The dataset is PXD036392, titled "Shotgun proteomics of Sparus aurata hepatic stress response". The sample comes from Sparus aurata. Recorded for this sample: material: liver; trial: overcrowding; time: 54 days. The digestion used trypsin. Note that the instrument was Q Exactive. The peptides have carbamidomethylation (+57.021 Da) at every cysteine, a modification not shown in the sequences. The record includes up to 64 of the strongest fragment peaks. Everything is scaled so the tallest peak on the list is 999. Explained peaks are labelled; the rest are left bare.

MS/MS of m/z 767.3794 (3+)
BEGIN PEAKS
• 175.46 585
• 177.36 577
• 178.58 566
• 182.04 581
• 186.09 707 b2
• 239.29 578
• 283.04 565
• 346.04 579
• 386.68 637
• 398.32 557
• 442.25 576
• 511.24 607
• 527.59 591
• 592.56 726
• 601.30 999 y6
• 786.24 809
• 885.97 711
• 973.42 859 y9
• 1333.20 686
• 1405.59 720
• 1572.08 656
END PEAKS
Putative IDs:
#1 GQAPPLVTTDFTVEDQGNASPR [0.60]
Measured neutral mass: 2299.116 Da